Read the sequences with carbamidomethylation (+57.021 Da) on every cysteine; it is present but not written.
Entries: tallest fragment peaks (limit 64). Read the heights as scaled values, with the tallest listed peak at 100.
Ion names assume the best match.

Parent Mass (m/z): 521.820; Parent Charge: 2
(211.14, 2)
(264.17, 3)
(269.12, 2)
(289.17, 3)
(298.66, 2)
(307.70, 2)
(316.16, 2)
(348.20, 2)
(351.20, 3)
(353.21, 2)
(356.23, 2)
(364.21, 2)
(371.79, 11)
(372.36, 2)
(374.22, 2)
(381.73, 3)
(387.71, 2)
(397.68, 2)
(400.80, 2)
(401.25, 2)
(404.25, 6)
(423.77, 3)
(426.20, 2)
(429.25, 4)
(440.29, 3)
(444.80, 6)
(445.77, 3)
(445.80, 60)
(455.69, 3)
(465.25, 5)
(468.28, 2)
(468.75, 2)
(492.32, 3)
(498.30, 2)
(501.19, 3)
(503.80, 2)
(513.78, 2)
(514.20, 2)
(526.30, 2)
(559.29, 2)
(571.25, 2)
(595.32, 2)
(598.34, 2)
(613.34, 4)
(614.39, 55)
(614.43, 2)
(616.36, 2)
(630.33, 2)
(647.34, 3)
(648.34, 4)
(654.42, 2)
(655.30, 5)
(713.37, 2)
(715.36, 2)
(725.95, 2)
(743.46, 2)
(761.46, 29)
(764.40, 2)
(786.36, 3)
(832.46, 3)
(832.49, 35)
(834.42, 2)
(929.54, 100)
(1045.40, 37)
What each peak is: 404.25 -> y4; 614.39 -> y6 +PL; 307.70 -> y6++; 761.46 -> y7 +F; 832.49 -> y8 +A; 929.54 -> y9 +P; 211.14 -> b2 +LP; 429.25 -> b4 +AF; 526.30 -> b5 +P; 264.17 -> b3-H2O; 401.25 -> a4; 468.28 -> int. PLSVA; 613.34 -> int. PAFPLS
Candidates:
1) LPAFPLSVAK (confidence 99%)
Modified residues: none; Explained intensity: 52%; Bond coverage: 6 of 9; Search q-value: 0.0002

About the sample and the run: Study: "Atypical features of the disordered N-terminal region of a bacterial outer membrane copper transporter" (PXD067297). The sample was taken from Caulobacter vibrioides NA1000. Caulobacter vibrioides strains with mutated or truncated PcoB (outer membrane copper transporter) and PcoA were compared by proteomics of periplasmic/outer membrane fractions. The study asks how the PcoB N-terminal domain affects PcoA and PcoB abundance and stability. Recorded for this sample: strain: NA1000; medium: PYE. The protease here was trypsin. The data come from timsTOF Pro.